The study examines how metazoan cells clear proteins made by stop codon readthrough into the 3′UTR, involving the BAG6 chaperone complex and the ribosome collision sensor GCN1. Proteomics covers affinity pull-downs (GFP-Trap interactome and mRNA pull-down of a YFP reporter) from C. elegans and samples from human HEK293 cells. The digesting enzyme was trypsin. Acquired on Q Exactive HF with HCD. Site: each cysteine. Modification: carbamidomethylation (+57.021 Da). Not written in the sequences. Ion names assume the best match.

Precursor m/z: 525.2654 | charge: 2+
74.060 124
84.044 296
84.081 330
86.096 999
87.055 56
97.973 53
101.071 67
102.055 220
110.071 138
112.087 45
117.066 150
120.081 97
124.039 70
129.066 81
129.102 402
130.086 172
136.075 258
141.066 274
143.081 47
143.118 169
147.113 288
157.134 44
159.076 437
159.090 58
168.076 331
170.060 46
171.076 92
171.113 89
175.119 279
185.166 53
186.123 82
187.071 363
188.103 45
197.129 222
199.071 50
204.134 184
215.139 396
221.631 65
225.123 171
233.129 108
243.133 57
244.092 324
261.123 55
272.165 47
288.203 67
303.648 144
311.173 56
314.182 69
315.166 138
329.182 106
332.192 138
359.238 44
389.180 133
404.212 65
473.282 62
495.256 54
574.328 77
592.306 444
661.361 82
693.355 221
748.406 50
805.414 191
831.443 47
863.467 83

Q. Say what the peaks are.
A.
| m/z | ion |
|---|---|
| 74.060 | imm T |
| 84.044 | imm E-H2O |
| 84.081 | imm K-NH3 |
| 86.096 | imm L/I |
| 101.071 | imm Q |
| 102.055 | imm E |
| 129.102 | y1-H2O+ |
| 130.086 | y1-NH3+ |
| 136.075 | imm Y |
| 143.118 | internal-GL-CO |
| 147.113 | y1+ |
| 159.076 | a2+ |
| 171.113 | internal-GL |
| 186.123 | y2-H2O+ |
| 187.071 | b2+ |
| 197.129 | internal-LT-H2O |
| 204.134 | y2+ |
| 215.139 | internal-LT |
| 233.129 | internal-PY-CO |
| 244.092 | b3+ |
| 261.123 | internal-PY |
| 314.182 | y3-H2O+ |
| 315.166 | y3-NH3+ |
| 332.192 | y3+ |
| 389.180 | internal-PYQ |
| 495.256 | y4+ |
| 592.306 | y5+ |
| 693.355 | y6+ |
| 863.467 | y8+ |

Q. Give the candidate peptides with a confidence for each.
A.
  GEGLTPYQGK - near certain, 99%

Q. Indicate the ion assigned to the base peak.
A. The signal at m/z 86.096 is annotated imm L/I: the immonium ion of leucine or isoleucine.

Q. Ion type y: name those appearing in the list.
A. y1, y2, y3, y4, y5, y6 and y8.